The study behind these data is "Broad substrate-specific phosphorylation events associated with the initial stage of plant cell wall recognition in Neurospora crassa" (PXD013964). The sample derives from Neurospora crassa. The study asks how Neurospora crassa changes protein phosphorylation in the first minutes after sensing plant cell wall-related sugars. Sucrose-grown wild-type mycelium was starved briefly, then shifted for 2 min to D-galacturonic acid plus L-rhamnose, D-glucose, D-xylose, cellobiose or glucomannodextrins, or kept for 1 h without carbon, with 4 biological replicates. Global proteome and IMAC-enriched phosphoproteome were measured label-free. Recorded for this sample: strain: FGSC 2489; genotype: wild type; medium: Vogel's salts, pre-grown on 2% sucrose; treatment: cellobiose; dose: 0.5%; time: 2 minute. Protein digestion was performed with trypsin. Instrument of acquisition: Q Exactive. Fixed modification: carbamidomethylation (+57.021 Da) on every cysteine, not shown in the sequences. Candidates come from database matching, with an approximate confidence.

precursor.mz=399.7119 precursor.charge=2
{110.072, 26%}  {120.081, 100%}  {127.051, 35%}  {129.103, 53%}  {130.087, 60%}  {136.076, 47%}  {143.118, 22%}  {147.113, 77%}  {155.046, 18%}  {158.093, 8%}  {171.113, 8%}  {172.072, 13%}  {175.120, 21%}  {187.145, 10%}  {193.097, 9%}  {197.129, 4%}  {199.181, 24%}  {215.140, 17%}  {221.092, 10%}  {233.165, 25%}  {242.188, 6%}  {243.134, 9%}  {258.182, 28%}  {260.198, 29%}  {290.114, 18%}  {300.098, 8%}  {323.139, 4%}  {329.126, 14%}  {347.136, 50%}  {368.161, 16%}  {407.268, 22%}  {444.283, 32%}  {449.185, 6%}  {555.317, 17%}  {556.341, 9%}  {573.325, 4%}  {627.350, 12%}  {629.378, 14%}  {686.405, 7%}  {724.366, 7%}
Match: GNGYFIK
Reliability: 0.98
Runners-up: n/a
Modifications: none; Mass error: +2.6 ppm; Backbone bonds with an ion: 4 of 6; Protein: phenylalanine--tRNA ligase (NCU08888, Q1K6A2); Location: 545-551; Organism: Neurospora crassa; Precursor neutral mass: 797.409 Da; Residues the ladder does not order: G1-N2, G3-Y4
Annotated peaks:
147.113 → y1
260.198 → y2
407.268 → y3
627.350 → y5
172.072 → b2
129.103 → y1-H2O
130.087 → y1-NH3
242.188 → y2-H2O
724.366 → y6-NH3
155.046 → b2-NH3
193.097 → internal GY-CO
221.092 → internal GY
368.161 → internal GYF
120.081 → immonium F
136.076 → immonium Y